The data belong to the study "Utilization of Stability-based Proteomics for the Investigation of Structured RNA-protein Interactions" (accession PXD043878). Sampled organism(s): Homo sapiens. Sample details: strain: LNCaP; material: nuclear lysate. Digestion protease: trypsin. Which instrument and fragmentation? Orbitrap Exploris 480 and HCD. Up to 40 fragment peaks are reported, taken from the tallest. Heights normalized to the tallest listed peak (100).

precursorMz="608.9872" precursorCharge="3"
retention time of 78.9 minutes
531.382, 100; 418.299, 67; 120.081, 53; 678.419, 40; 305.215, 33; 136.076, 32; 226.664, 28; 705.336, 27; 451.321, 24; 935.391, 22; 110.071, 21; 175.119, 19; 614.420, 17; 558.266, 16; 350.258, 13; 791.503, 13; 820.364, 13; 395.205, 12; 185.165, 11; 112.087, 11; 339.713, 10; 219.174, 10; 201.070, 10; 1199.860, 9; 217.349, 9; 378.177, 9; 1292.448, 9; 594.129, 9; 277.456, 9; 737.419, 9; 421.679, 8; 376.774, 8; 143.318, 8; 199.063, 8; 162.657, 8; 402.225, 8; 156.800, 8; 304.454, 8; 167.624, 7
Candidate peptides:
  (+304.21)-LIM(+15.99)LVDDFYYGR - 0.99
Modifications: a TMTpro tag on the N-terminus and oxidation on M3; Formula: C79[13C]7H130N16[15N]2O23S; Matched intensity: 66%; Protein: Pogo transposable element with ZNF domain (POGZ, Q7Z3K3); Protein positions: 465-476; Protein's organism: Homo sapiens; Measured neutral mass: 1823.940 Da; Residues whose order the peaks leave open: Y10-G11
Annotation: 531.382 = b2, 418.299 = b1, 120.081 = F immonium, 678.419 = b3, 305.215 = whole tag, 136.076 = Y immonium, 705.336 = y5, 935.391 = y7, 175.119 = y1, 614.420 = b3-CH4SO, 558.266 = y4, 791.503 = b4, 820.364 = y6, 395.205 = y3, 112.087 = R-NH3 immonium, 378.177 = y3-NH3